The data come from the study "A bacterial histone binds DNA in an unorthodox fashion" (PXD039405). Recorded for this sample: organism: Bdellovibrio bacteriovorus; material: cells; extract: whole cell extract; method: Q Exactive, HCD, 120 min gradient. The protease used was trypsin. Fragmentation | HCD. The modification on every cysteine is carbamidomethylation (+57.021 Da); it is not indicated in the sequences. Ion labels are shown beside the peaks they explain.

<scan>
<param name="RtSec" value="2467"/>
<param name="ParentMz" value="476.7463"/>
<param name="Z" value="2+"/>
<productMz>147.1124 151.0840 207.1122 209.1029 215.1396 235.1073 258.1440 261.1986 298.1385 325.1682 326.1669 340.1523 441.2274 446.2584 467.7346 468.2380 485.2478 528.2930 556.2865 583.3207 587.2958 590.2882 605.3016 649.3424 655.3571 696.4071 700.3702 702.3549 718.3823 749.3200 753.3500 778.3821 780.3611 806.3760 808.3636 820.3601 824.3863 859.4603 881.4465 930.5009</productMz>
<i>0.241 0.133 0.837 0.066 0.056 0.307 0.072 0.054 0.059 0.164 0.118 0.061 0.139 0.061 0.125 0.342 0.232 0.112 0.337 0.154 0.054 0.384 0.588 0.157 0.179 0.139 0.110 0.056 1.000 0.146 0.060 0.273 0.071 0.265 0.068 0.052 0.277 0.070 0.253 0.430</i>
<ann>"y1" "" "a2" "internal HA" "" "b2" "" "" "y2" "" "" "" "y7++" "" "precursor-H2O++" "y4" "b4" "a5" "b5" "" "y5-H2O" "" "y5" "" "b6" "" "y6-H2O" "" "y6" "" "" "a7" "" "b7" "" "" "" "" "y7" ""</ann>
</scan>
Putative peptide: AYIHAVEK + a sodium ion in place of a proton (+21.982 Da) (site open)
P(correct): 90%
Other candidates: none
Observed mass: 951.478 Da